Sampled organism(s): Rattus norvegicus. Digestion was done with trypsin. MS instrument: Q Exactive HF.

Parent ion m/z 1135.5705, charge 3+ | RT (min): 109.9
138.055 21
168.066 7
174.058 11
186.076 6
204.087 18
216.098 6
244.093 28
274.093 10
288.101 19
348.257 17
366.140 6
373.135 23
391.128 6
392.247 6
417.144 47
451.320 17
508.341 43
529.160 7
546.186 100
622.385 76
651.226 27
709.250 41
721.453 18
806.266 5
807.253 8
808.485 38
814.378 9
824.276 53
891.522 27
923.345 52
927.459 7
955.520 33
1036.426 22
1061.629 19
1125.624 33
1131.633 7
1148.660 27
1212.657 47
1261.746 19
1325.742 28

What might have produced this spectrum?
(+42.01)-MNEEYDVIVLGTGLTEC(+57.02)ILSGIM(+15.99)SVNGK(+304.21)
How sure: firm

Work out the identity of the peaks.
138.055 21 none
168.066 7 none
174.058 11 b1
186.076 6 none
204.087 18 none
216.098 6 int. GTG
244.093 28 int. NE
274.093 10 none
288.101 19 b2
348.257 17 none
366.140 6 none
373.135 23 int. NEE
391.128 6 int. TEC(+57.02)
392.247 6 none
417.144 47 b3
451.320 17 y1
508.341 43 y2
529.160 7 b4-NH3
546.186 100 b4
622.385 76 y3
651.226 27 none
709.250 41 b5
721.453 18 y4
806.266 5 b6-H2O
807.253 8 b6-NH3
808.485 38 y5
814.378 9 none
824.276 53 b6
891.522 27 y6-CH4SO
923.345 52 b7
927.459 7 none
955.520 33 y6
1036.426 22 b8
1061.629 19 y8-CH4SO
1125.624 33 y8
1131.633 7 none
1148.660 27 y9-CH4SO
1212.657 47 y9
1261.746 19 y10-CH4SO
1325.742 28 y10

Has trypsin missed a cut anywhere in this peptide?
None were missed.

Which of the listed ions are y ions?
y1, y2, y3, y4, y5, y6, y8, y9 and y10.

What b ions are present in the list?
b1, b2, b3, b4, b5, b6, b7 and b8.